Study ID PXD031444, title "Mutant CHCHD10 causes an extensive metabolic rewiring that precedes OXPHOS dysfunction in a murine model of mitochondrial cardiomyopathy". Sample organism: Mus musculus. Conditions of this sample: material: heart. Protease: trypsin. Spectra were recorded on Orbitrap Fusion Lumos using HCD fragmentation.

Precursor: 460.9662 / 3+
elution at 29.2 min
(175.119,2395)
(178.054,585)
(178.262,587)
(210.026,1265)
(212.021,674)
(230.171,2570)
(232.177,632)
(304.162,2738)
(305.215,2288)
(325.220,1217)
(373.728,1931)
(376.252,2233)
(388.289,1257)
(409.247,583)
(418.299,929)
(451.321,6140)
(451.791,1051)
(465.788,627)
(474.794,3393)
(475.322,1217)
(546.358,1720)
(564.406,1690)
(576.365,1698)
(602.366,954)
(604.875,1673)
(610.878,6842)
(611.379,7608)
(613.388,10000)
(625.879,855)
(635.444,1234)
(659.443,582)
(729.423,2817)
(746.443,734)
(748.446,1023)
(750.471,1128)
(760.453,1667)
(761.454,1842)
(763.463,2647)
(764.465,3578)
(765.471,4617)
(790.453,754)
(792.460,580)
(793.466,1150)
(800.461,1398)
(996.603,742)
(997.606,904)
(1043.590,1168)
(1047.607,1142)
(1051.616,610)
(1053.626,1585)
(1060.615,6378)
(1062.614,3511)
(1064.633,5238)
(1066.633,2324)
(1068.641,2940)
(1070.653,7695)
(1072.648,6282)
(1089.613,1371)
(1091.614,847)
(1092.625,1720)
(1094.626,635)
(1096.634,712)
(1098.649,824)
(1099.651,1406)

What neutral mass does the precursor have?
1379.877 Da, found by subtracting 1.00728 from the m/z and multiplying the difference by 3.

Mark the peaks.
intact tag at 305.215, b4²⁺ at 373.728, b1 at 376.252, b5²⁺ at 409.247, y1 at 451.321, b6²⁺ at 465.788, b2 at 475.322, y2 at 564.406, y3 at 635.444, b4-NH3 at 729.423, b4 at 746.443, y4 at 750.471, b5-NH3 at 800.461

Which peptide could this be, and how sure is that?
[TMTpro]-AVRDALK[TMTpro], probability 99%

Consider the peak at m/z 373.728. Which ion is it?
The ion at m/z 373.728 is b4²⁺, corresponding to the first 4 residues (AVRD), charge 2+.

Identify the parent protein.
ATP synthase F(1) complex subunit epsilon, mitochondrial (Atp5f1e, P56382), residues 22 to 28.

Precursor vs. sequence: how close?
theoretical_mz=460.9655; error=+1.6 ppm.

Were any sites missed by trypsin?
Cleavage did not occur after R3; the total is 1.